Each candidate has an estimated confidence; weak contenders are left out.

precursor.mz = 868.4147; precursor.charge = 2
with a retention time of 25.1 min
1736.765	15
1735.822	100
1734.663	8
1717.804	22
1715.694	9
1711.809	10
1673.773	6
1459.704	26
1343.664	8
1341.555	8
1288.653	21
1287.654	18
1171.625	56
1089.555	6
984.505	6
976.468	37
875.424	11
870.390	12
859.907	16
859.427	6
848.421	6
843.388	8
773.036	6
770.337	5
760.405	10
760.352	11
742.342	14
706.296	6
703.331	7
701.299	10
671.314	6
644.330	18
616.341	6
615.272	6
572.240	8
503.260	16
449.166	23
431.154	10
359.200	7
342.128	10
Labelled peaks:
359.200  y3+ +PSR
503.260  y5+ +SG
616.341  y6+ +L
875.424  y9+ +DGS
976.468  y10+ +T
1089.555  y11+ +I
1287.654  y13+ +PT
644.330  y13++
1459.704  y14+ +D[+57.0215]
449.166  b3+ +EFD[+57.0215]
760.352  b6+ +PTI
431.154  b3-H2O+
742.342  b6-H2O+
843.388  b7-H2O+
1735.822  precursor+
1288.653  y13+ isotope
Candidates, best first:
#1 EFD[+57.0215]PTITDGSLSGPSR: 0.55
#2 [+57.0215]-EFDPTITDGSLSGPSR: 0.20
#3 E[+57.0215]FDPTITDGSLSGPSR: 0.15
Positional isomers that this scan does not fully resolve.
Protein match: Caldesmon 1 (Cald1, E9QA15)
Residues: 120-135
Protein's organism: Mus musculus
Neutral mass: 1734.815 Da

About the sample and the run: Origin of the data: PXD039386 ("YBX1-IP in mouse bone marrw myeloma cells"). Sampled organism(s): Mus musculus. Sample conditions: material: bone marrow myeloma cells; treatment: immunoprecipitation with anti-YBX1 antibody; extract: YBX1 immunoprecipitate, in-gel trypsin digest. Cleaved with trypsin. Instrument: Q Exactive HF (fragmentation by CID).